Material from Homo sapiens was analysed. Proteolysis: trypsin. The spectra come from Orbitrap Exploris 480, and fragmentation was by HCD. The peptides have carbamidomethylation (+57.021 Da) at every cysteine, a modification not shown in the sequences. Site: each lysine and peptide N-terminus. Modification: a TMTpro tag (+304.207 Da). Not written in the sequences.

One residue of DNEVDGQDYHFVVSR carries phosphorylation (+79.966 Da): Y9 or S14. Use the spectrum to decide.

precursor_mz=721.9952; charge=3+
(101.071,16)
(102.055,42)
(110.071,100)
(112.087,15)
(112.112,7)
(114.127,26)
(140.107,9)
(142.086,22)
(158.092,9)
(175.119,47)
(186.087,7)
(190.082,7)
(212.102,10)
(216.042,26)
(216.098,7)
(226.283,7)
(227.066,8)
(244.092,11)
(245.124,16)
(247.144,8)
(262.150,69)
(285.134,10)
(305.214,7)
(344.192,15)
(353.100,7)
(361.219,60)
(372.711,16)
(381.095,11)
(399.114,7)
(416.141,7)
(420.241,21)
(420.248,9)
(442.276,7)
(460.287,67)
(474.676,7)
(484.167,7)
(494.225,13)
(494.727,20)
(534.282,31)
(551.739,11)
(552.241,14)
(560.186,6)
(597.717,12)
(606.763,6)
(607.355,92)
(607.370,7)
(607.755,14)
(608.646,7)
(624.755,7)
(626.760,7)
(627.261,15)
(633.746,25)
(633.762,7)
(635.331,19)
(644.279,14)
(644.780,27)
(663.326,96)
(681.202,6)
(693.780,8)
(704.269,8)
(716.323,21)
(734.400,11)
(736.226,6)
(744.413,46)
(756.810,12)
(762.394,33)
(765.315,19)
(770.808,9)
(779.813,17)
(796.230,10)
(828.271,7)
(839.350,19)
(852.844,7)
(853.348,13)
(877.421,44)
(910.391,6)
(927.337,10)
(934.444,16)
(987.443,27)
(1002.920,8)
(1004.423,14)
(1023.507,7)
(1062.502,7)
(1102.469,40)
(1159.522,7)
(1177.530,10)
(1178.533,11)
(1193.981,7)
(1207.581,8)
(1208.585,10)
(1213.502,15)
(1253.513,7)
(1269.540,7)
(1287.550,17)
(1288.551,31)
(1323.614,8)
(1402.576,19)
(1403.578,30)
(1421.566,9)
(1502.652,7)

The signal assigned to y2 at 262.150, y4 at 460.287 and y5 at 607.355 is compatible with Y9 and not with S14. The modification sits at Y9, so the peptide is DNEVDGQDY[Phospho]HFVVSR.

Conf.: 0.99
Peak identities: imm. H 110.07, b3 663.33, y5 607.36, y2 262.15, y4 460.29, y3 361.22, y1 175.12, y6 744.41, b5 877.42, imm. E 102.06, y8 1102.47, b4 762.39, b2 534.28, y11 iso1 1403.58, y7 987.44, imm. Y(ph) 216.04, precursor-NH3+++ 716.32, b1 420.24, a3 635.33, y11 1402.58, y10 1287.55, y2-NH3 245.12, imm. Q 101.07, y6++ 372.71, b6 934.44, y3-NH3 344.19, y9-NH3 1213.50, imm. R-NH3 112.09, y8++ iso1 552.24, y10++ 644.28, b11++ iso1 853.35, y7++ 494.23, a4 734.40, b8 iso1 1178.53, int. Y[Phospho]H 381.10, y8++ 551.74, int. NE 244.09, int. HF 285.13, b8 1177.53, y1-NH3 158.09, int. FV 247.14, int. Y[Phospho]H-CO 353.10, y4-H2O 442.28, int. DGQD 416.14, cleaved tag 305.21, b11++ 852.84, y10-H2O 1269.54, int. GQ 186.09, b8-H2O 1159.52, int. NE-CO 216.10, b7 1062.50, y9-H2O++ 606.76